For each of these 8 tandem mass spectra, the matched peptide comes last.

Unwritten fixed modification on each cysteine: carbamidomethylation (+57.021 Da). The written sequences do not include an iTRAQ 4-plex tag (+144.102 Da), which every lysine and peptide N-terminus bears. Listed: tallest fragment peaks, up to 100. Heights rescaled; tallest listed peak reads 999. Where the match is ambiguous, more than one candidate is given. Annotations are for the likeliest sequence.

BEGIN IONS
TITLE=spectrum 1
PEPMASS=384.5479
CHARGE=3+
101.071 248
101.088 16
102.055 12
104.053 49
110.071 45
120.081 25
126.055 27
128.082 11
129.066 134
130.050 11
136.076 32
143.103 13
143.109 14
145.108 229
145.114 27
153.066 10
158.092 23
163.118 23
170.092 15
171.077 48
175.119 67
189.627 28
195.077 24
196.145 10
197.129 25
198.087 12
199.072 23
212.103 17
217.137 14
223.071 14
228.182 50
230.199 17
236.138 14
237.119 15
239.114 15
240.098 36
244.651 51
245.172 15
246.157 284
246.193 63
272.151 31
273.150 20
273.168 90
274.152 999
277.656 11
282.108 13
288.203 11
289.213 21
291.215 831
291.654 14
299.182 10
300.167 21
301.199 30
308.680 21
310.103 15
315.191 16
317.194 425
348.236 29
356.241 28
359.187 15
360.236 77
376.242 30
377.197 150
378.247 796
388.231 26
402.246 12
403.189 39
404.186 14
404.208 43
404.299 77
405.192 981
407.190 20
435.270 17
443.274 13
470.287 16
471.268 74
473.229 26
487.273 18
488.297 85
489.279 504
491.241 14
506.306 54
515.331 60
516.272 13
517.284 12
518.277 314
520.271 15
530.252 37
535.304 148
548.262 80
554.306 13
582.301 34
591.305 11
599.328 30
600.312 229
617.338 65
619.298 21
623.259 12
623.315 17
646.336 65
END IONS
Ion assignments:
291.215	y1
378.247	y2
189.627	y2 2+
506.306	y3
274.152	b1
405.192	b2
518.277	b3
646.336	b4
360.236	y2-H2O
488.297	y3-H2O
489.279	y3-NH3
244.651	y3-H2O 2+
617.338	y4-NH3
308.680	y4-H2O 2+
246.157	a1
377.197	a2
101.071	imm. Q
102.055	imm. E
104.053	imm. M
145.108	cleaved tag
Candidate peptides:
1) EMLQQSK [highly likely]
Molecular formula: C43[13C]6H86N12[15N]2O15S
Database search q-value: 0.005

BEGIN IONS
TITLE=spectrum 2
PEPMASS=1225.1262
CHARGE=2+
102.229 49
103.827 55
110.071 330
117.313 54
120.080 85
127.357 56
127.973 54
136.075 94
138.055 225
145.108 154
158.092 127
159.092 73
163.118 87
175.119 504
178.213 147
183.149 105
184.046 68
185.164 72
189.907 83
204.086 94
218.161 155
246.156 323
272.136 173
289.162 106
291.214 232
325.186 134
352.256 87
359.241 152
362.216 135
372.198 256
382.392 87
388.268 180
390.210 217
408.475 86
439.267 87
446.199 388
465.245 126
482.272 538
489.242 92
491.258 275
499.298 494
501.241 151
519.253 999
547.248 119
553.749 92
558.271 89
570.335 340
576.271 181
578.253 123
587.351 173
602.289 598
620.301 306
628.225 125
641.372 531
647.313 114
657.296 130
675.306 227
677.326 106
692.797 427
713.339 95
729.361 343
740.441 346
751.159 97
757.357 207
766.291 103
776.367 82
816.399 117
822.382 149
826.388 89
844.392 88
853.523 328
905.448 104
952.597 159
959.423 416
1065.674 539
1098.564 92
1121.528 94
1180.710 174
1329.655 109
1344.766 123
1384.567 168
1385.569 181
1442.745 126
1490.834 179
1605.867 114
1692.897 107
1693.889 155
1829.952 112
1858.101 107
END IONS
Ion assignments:
175.119	y1
289.162	y2
499.298	y4
570.335	y5
641.372	y6
740.441	y7
853.523	y8
952.597	y9
1065.674	y10
1180.710	y11
1490.834	y13
1605.867	y14
1692.897	y15
1829.952	y16
246.156	b1
390.210	b3
519.253	b4
620.301	b5
757.357	b6
844.392	b7
959.423	b8
1384.567	b11
692.797	b11 2+
158.092	y1-NH3
272.136	y2-NH3
482.272	y4-NH3
372.198	b3-H2O
501.241	b4-H2O
602.289	b5-H2O
826.388	b7-H2O
218.161	a1
362.216	a3
491.258	a4
729.361	a6
816.399	a7
325.186	internal-PLN
110.071	imm. H
120.080	imm. F
136.075	imm. Y
145.108	cleaved tag
1385.569	b11 M+1
1693.889	y15 M+1
Candidate peptides:
1) TGSETHSDFYDIVLVAAPLNR [almost certain]
Molecular formula: C106[13C]3H169N28[15N]O35
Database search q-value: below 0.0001
Protein's organism: Mus musculus

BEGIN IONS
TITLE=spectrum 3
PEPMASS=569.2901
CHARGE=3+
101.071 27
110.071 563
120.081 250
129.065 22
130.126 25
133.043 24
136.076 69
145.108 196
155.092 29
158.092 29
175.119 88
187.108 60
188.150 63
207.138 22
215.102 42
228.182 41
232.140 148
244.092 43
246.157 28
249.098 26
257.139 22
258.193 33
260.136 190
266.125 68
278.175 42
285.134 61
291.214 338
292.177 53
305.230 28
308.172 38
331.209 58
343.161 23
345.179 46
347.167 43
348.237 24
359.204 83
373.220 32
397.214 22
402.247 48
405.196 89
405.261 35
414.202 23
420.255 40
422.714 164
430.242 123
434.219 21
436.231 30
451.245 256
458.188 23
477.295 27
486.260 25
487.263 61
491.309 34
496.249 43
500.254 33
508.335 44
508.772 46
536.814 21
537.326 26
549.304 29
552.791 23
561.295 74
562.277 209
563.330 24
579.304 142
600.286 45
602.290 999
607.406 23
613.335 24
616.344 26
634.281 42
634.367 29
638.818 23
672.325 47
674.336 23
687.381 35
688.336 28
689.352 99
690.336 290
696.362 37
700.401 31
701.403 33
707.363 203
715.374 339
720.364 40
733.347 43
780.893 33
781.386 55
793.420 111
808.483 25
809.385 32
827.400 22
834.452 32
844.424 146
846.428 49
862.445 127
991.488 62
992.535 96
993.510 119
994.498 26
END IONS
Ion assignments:
291.214	y1
451.245	y2
579.304	y3
707.363	y4
844.424	y5
422.714	y5 2+
991.488	y6
496.249	y6 2+
552.791	y7 2+
638.818	y9 2+
674.336	y10 2+
260.136	b1
359.204	b2
430.242	b3
487.263	b4
602.290	b5
715.374	b6
862.445	b7
500.254	b8 2+
434.219	y2-NH3
561.295	y3-H2O
562.277	y3-NH3
689.352	y4-H2O
690.336	y4-NH3
827.400	y5-NH3
414.202	y5-NH3 2+
232.140	a1
331.209	a2
402.247	a3
687.381	a6
834.452	a7
129.065	internal-AG
244.092	internal-AGD
257.139	internal-FH-CO
266.125	internal-HQ
285.134	internal-FH
343.161	internal-VAGD
101.071	imm. Q
110.071	imm. H
120.081	imm. F
133.043	imm. C(cam)
145.108	cleaved tag
Candidate peptides:
1) DVAGDIFHQQCK [almost certain]
Molecular formula: C68[13C]6H116N20[15N]2O22S
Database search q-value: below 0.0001
Protein's organism: Mus musculus

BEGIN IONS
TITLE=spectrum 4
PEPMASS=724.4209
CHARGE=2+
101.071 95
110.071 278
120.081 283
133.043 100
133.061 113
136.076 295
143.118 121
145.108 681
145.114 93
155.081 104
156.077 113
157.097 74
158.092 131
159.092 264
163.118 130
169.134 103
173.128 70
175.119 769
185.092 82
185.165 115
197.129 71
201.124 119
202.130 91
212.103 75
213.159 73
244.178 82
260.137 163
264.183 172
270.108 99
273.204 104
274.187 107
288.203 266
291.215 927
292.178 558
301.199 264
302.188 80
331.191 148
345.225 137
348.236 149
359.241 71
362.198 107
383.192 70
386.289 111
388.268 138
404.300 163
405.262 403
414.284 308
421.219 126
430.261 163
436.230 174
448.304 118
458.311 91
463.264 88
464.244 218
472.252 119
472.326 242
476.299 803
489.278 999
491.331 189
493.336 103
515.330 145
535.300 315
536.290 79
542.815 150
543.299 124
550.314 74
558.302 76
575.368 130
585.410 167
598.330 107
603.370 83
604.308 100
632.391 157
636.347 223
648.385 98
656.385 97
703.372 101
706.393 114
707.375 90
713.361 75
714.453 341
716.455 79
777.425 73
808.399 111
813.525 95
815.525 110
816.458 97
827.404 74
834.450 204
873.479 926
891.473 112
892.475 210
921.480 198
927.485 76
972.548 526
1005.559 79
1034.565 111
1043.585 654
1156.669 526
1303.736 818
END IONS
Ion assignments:
175.119	y1
274.187	y2
489.278	y4
604.308	y5
703.372	y6
816.458	y7
873.479	y8
972.548	y9
1043.585	y10
1156.669	y11
292.178	b1
405.262	b2
476.299	b3
575.368	b4
632.391	b5
158.092	y1-NH3
472.252	y4-NH3
264.183	a1
448.304	a3
120.081	imm. F
145.108	cleaved tag
Candidate peptides:
1) FLAVGLVDNTVR [almost certain]
Molecular formula: C63[13C]3H110N17[15N]O18
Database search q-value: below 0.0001
Protein's organism: Mus musculus

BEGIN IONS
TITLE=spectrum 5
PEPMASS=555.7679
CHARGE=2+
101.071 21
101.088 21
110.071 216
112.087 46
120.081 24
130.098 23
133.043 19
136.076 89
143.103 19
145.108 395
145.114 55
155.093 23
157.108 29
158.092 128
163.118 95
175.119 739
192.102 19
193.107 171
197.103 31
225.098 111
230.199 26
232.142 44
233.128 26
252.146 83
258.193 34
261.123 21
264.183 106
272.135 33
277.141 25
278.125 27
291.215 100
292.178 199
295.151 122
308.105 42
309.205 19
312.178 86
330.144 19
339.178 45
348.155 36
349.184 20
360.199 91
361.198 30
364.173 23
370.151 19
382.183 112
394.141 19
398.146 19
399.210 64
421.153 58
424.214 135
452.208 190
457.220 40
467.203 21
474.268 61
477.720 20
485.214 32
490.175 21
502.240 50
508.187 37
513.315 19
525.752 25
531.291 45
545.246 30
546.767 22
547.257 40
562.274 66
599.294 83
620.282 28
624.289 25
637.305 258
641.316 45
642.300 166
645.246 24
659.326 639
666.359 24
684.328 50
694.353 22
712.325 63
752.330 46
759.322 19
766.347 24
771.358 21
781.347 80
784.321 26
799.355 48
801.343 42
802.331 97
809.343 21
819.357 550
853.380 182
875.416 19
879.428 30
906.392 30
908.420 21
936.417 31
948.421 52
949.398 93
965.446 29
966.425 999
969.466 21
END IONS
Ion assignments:
175.119	y1
312.178	y2
399.210	y3
562.274	y4
659.326	y5
819.357	y6
292.178	b1
452.208	b2
712.325	b4
799.355	b5
936.417	b6
157.108	y1-H2O
158.092	y1-NH3
295.151	y2-NH3
382.183	y3-NH3
545.246	y4-NH3
641.316	y5-H2O
642.300	y5-NH3
801.343	y6-H2O
802.331	y6-NH3
781.347	b5-H2O
264.183	a1
424.214	a2
684.328	a4
771.358	a5
908.420	a6
546.767	prec-H2O 2+
547.257	prec-NH3 2+
197.103	internal-SH-CO
225.098	internal-SH
233.128	internal-PY-CO
261.123	internal-PY
330.144	internal-PYS-H2O
348.155	internal-PYS
421.153	internal-CPY
485.214	internal-PYSH
508.187	internal-CPYS
110.071	imm. H
112.087	imm. R-NH3
120.081	imm. F
133.043	imm. C(cam)
136.076	imm. Y
145.108	cleaved tag
Candidate peptides:
1) FCPYSHR [almost certain]
Molecular formula: C47[13C]3H71N14[15N]O12S
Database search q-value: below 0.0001
Protein's organism: Mus musculus

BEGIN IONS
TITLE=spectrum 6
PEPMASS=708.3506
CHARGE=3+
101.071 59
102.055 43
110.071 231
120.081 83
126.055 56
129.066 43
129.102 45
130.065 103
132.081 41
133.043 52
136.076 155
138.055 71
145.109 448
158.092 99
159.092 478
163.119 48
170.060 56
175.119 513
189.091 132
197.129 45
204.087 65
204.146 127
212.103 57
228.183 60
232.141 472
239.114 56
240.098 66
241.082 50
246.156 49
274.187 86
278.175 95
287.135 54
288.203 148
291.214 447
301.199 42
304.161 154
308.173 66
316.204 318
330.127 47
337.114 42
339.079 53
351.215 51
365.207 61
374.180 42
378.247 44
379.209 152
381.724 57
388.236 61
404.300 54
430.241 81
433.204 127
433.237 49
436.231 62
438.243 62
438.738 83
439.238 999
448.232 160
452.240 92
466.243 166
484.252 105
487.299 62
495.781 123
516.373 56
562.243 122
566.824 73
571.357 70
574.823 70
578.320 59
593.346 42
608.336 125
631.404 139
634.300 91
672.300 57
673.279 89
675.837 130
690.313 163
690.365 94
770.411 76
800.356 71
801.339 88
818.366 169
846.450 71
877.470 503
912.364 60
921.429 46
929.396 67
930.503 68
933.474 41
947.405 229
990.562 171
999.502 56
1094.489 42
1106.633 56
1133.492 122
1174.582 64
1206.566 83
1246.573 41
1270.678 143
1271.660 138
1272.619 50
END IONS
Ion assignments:
175.119	y1
304.161	y2
433.204	y3
562.243	y4
690.313	y5
818.366	y6
947.405	y7
1133.492	y8
1246.573	y9
516.373	b2
631.404	b3
316.204	b3 2+
381.724	b4 2+
877.470	b5
439.238	b5 2+
990.562	b6
495.781	b6 2+
158.092	y1-NH3
287.135	y2-NH3
672.300	y5-H2O
673.279	y5-NH3
800.356	y6-H2O
801.339	y6-NH3
929.396	y7-H2O
634.300	internal-KDMD
101.071	imm. Q
102.055	imm. E
159.092	imm. W
145.109	cleaved tag
Candidate peptides:
1) VKDMDLWEQQEEER [almost certain]
Molecular formula: C85[13C]6H143N23[15N]2O31S
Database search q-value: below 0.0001
Protein's organism: Mus musculus

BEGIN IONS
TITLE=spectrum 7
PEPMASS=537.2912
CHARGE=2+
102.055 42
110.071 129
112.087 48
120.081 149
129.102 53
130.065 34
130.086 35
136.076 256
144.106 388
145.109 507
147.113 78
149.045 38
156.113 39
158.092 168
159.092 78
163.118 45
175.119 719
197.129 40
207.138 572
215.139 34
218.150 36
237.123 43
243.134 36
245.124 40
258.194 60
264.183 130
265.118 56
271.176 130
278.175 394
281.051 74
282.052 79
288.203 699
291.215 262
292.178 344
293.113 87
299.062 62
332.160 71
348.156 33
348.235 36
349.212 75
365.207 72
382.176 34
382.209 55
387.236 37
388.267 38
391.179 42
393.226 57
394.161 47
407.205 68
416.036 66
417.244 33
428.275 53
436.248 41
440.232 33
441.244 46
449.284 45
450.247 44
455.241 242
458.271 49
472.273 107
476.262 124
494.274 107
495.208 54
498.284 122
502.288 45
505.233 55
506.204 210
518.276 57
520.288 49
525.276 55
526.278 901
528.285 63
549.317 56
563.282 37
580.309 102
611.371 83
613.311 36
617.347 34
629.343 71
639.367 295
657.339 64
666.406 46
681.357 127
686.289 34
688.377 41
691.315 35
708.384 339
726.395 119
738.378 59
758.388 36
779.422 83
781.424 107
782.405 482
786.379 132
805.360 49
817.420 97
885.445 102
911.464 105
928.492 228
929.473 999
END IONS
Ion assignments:
175.119	y1
288.203	y2
417.244	y3
580.309	y4
681.357	y5
782.405	y6
292.178	b1
393.226	b2
494.274	b3
657.339	b4
786.379	b5
158.092	y1-NH3
271.176	y2-NH3
563.282	y4-NH3
476.262	b3-H2O
264.183	a1
629.343	a4
758.388	a5
528.285	prec-H2O 2+
394.161	internal-TYE
495.208	internal-TTYE
102.055	imm. E
112.087	imm. R-NH3
120.081	imm. F
136.076	imm. Y
145.109	cleaved tag
Candidate peptides:
1) FTTYEIR [almost certain]
Molecular formula: C47[13C]3H76N11[15N]O14
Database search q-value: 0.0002
Protein's organism: Mus musculus

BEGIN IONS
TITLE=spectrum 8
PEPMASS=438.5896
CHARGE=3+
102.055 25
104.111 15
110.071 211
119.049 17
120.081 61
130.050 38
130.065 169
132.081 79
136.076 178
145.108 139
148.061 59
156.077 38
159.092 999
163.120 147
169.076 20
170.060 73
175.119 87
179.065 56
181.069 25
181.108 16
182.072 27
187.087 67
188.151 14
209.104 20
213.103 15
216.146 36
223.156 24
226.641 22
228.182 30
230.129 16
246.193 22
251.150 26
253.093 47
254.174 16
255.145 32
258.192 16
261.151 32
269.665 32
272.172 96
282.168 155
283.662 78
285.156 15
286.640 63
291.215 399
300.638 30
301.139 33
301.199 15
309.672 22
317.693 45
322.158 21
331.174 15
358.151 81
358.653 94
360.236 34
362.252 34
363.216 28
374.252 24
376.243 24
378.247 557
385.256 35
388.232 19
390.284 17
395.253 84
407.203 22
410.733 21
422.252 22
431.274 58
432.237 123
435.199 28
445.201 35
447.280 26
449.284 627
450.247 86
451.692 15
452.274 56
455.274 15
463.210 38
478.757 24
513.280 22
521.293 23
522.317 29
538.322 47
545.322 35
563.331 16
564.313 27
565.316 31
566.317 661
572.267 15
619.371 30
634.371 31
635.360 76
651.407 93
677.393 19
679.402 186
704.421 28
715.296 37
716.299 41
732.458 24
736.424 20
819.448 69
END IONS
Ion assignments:
291.215	y1
378.247	y2
449.284	y3
635.360	y4
282.168	b1
395.253	b2
452.274	b3
226.641	b3 2+
566.317	b4
283.662	b4 2+
679.402	b5
360.236	y2-H2O
431.274	y3-H2O
309.672	y4-NH3 2+
254.174	a1
538.322	a4
651.407	a5
285.156	internal-LGN
110.071	imm. H
159.092	imm. W
145.108	cleaved tag
Candidate peptides:
1) HLGNLWASK [almost certain]
Molecular formula: C55[13C]6H96N16[15N]2O14
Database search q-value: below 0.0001
Protein's organism: Mus musculus

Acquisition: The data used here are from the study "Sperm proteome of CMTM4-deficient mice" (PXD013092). Taxonomy: Mus musculus. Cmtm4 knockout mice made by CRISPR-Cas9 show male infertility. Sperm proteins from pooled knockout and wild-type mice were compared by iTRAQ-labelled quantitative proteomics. Recorded for this sample: material: sperm; itraq mix: Cmtm4 knockout and wild type. Proteolysis: trypsin. Recorded on Q Exactive.